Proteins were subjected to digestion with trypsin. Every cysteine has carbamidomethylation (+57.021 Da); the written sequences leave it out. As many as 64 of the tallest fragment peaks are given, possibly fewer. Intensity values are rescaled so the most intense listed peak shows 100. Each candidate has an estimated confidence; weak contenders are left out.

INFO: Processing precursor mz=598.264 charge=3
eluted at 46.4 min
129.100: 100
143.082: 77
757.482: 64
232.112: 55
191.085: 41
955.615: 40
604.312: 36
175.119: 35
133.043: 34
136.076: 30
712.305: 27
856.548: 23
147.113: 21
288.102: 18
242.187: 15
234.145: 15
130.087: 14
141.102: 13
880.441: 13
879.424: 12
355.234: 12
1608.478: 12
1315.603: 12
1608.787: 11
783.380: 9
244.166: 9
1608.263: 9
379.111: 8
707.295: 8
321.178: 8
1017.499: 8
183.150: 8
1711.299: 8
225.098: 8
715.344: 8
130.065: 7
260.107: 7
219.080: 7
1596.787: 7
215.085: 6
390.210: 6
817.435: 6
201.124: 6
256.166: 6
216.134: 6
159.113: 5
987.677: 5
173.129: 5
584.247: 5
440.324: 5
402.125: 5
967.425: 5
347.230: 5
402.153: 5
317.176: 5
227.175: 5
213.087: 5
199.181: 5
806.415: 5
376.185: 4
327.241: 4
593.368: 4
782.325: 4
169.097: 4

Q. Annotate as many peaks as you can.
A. 147.113: y1, 234.145: y2, 321.178: y3, 604.312: y5, 1315.603: y11, 219.080: b2, 379.111: b3, 130.087: y1-NH3, 216.134: y2-H2O, 715.344: y6-NH3, 191.085: a2, 133.043: immonium C(cam)

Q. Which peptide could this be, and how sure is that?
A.
- SMCVPDSHFQPWSSK (confidence 99%)

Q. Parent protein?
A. non-specific serine/threonine protein kinase (A0A3Q0KEX1), residues 884 to 898 (other genes whose proteins hold it: 2).